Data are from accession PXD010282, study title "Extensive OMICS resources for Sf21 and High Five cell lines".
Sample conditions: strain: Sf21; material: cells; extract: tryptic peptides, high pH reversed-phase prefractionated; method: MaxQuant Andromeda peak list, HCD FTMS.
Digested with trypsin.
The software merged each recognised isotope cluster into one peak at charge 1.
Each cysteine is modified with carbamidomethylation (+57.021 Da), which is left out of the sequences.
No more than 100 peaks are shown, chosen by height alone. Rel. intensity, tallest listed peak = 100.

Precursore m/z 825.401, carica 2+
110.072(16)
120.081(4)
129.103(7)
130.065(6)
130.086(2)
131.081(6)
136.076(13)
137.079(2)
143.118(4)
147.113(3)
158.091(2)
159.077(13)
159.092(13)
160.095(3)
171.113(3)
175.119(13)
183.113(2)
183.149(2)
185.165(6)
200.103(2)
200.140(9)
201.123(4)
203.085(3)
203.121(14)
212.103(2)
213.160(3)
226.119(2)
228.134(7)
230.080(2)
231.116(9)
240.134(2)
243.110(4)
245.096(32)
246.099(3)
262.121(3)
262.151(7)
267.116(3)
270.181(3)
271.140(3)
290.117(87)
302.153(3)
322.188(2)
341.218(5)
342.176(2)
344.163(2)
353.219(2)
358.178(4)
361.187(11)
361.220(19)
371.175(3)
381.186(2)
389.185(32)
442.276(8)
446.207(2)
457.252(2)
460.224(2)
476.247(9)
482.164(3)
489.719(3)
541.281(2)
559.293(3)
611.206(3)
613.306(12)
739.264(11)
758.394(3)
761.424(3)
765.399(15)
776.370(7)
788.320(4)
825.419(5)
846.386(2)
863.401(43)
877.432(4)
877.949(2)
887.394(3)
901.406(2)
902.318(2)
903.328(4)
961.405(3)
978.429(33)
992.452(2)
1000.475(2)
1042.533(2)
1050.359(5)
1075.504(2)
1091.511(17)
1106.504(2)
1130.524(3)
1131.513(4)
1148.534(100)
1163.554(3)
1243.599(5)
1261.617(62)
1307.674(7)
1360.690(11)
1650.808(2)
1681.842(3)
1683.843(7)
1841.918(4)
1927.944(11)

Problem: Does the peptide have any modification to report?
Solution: No reportable modification.

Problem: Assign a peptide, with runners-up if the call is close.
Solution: SAMVIGIDSYHDVSR (99%)

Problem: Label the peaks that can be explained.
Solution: 175.119 = y1+ +R, 262.151 = y2+ +S, 361.220 = y3+ +V, 476.247 = y4+ +D, 613.306 = y5+ +H, 776.370 = y6+ +Y, 863.401 = y7+ +S, 978.429 = y8+ +D, 489.719 = y8++, 1091.511 = y9+ +I, 1148.534 = y10+ +G, 1261.617 = y11+ +I, 1360.690 = y12+ +V, 159.077 = b2+ +SA, 290.117 = b3+ +M, 389.185 = b4+ +V, 559.293 = b6+ +IG, 158.091 = y1-NH3+, 961.405 = y8-NH3+, 1130.524 = y10-H2O+, 1131.513 = y10-NH3+, 1243.599 = y11-H2O+, 371.175 = b4-H2O+, 541.281 = b6-H2O+, 131.081 = a2+, 262.121 = a3+, 143.118 = int. IG-CO, 171.113 = int. IG, 185.165 = int. VI-CO, 203.085 = int. AM, 203.121 = int. MV-CO, 213.160 = int. VI, 231.116 = int. MV, 270.181 = int. VIG, 302.153 = int. AMV, 110.072 = imm(H), 136.076 = imm(Y), 137.079 = imm(Y) isotope

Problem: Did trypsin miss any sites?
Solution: Missed sites: 0.

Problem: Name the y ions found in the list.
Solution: y1, y2, y3, y4, y5, y6, y7, y8, y9, y10, y11 and y12.